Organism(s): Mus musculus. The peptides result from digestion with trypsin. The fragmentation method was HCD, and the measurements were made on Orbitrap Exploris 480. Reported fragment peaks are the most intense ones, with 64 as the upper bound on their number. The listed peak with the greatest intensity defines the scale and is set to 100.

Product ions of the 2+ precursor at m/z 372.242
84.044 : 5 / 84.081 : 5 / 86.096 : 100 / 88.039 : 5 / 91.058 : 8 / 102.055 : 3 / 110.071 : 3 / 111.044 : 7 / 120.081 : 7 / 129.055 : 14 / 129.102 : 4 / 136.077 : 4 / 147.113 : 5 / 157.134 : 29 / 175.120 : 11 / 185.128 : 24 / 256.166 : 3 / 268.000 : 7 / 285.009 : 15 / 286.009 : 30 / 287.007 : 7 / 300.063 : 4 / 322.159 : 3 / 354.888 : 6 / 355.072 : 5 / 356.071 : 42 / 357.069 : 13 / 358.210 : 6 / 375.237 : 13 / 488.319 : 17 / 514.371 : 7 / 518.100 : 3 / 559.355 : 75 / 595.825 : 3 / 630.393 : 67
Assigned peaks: imm(L/I) (86.096); a2+ (157.134); y1+ (175.120); b2+ (185.128); b3+ (256.166); y3-NH3+ (358.210); y3+ (375.237); y4+ (488.319); y5+ (559.355); y6+ (630.393)
Peptide matches:
* IAAISLR	98%
Modifications: none | Cleavages seen: 5 of 6 | Protein match: Sialoadhesin (Siglec1, Q62230) | Position in protein: 943-949 | Measured neutral mass: 742.469 Da